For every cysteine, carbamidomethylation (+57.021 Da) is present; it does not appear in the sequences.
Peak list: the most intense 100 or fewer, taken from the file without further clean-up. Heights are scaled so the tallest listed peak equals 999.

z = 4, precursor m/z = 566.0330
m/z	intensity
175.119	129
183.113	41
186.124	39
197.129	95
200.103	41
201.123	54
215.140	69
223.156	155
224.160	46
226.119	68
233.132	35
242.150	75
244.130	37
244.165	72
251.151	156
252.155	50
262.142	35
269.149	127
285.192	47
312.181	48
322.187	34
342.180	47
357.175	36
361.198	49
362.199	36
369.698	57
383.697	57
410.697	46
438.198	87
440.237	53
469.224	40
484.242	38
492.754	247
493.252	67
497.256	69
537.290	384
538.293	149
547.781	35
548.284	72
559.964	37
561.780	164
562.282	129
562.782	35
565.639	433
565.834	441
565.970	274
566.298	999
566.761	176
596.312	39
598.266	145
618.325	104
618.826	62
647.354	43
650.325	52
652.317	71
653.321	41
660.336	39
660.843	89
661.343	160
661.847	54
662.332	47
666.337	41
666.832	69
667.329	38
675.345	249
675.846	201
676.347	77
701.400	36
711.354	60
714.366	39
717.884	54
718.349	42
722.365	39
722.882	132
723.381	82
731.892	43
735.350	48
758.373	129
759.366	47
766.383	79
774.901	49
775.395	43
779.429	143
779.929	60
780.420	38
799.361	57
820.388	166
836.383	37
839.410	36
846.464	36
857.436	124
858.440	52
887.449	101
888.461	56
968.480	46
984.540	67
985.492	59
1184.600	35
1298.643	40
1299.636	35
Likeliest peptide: ELRETHLNELNIM[Oxidation]DPQHR (0.99)
PTMs: oxidation on M13; Monoisotopic mass: 2260.1019 Da; Precursor mass error: +0.5 ppm; Share of listed intensity explained: 31%; Bond coverage: 12 of 17; Neutral mass: 2260.103 Da
Fragment assignments: 175.119: y1 | 215.140: a2 | 269.149: y4++ | 312.181: y2 | 357.175: LNE internal | 383.697: b6++ | 440.237: y3 | 497.256: b8++ | 537.290: y4 | 538.293: y4 iso1 | 561.780: b9++ | 562.282: b9++ iso1 | 562.782: b9++ iso2 | 618.325: b10++ | 618.826: b10++ iso1 | 652.317: y5 | 653.321: y5 iso1 | 666.337: b11-H2O++ | 666.832: b11-NH3++ | 667.329: b11-NH3++ iso1 | 675.345: b11++ | 675.846: b11++ iso1 | 676.347: b11++ iso2 | 711.354: y17+++ | 722.882: b12-H2O++ | 723.381: b12-H2O++ iso1 | 731.892: b12++ | 735.350: y6-CH4SO | 766.383: b6 | 799.361: y6

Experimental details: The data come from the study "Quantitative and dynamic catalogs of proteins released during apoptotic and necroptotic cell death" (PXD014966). The material is from Homo sapiens. Experimental condition: treatment: vehicle (DMSO); time: 7 h; method: label-free. Proteolysis was carried out with trypsin. Peptides were fragmented with HCD.